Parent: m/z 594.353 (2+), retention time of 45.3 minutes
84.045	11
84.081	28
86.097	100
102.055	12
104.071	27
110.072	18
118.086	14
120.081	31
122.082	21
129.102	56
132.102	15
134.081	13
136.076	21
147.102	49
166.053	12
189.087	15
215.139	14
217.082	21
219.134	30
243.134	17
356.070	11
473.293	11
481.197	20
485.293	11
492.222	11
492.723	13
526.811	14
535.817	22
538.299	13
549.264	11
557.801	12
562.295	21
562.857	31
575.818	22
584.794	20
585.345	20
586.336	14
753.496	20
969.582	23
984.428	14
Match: IEKRIISETV
Reliability: fairly high
Calculated mass: 1186.6921 Da
Explained intensity: 40%
Bond coverage: 4 of 9
Peak identities:
86.097 imm L/I
219.134 y2
84.081 imm K-NH3
969.582 b8
535.817 b9 2+
753.496 b6
585.345 prec-H2O 2+
243.134 b2
118.086 y1
215.139 a2
526.811 b9-H2O 2+
102.055 imm E
84.045 imm E-H2O
473.293 y8 2+
485.293 b8 2+

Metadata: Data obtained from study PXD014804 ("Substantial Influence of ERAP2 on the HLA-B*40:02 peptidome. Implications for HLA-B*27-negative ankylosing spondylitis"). Species of origin: Homo sapiens. The sample: strain: HMy2.C1R transfected with HLA-B*40:02; material: B lymphoblastoid cells; extract: HLA class I-bound peptides (W6/32 immunoaffinity, acid elution). Sample preparation did not include digestion with a protease. For these measurements the instrument was Q Exactive and fragmentation was done by HCD.